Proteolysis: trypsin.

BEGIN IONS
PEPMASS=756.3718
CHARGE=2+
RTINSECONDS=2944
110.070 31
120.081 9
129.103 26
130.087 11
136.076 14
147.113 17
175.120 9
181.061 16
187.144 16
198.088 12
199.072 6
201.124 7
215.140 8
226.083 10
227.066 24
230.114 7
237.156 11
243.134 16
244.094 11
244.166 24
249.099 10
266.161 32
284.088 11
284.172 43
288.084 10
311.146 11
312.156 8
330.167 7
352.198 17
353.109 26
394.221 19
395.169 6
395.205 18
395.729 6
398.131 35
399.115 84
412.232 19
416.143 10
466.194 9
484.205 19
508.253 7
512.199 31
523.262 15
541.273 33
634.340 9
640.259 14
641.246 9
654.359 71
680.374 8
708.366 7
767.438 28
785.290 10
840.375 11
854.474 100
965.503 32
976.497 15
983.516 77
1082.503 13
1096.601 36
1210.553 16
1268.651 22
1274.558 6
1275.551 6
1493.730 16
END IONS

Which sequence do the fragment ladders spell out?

From precursor m/z 756.3718 and charge 2+, the neutral mass comes to 1510.729 Da.

y series | from C-terminus | start H2O + H+ (19.018):
y1 147.113: +128.095 = K
y2 284.172: +137.059 = H
y3 412.232: +128.060 = Q
y4 541.273: +129.041 = E
y5 654.359: +113.086 = L/I
y6 767.438: +113.079 = L/I
y7 854.474: +87.036 = S
y8 983.516: +129.042 = E
y9 1096.601: +113.085 = L/I
y11 1268.651: +172.050 = a gap, perhaps D + G
Spacing between the final y ion and MH+: 243.09 = a gap, perhaps D + Q, or E + N, or G + W

The b ions, taken from the N-terminus, build up from a proton (1.007):
b2 244.094: +243.087 = a gap, perhaps D + Q, or E + N, or G + W
b4 416.143: +172.049 = a gap, perhaps D + G

So far the sequence reads <gap 243.087><gap 172.049>LESLLEQHK, with masses in place of the unread parts. Any L could be I.

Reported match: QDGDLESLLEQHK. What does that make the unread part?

243.087 = QD (calculated 243.086)
172.049 = GD (calculated 172.048)
Whole peptide: calculated 1510.726 Da, measured 1510.729.

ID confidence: 0.99
Peak annotations: 110.07 is imm. H; 129.10 is y1-H2O; 130.09 is y1-NH3; 147.11 is y1; 201.12 is int. SL; 215.14 is int. LE-CO; 226.08 is b2-H2O; 227.07 is b2-NH3; 243.13 is int. LE; 244.09 is b2; 266.16 is y2-H2O; 284.09 is b3-NH3; 284.17 is y2; 288.08 is int. DGD; 312.16 is int. LES-H2O; 330.17 is int. LES; 394.22 is y3-H2O; 395.17 is int. EQH; 395.21 is y3-NH3; 398.13 is b4-H2O; 399.12 is b4-NH3; 412.23 is y3; 416.14 is b4; 508.25 is int. LEQH; 512.20 is b5-NH3; 523.26 is y4-H2O; 541.27 is y4; 640.26 is b6-H2O; 641.25 is b6-NH3; 654.36 is y5; 767.44 is y6; 840.38 is b8-H2O; 854.47 is y7; 965.50 is y8-H2O; 983.52 is y8; 1082.50 is b10-H2O; 1096.60 is y9; 1210.55 is b11-H2O; 1268.65 is y11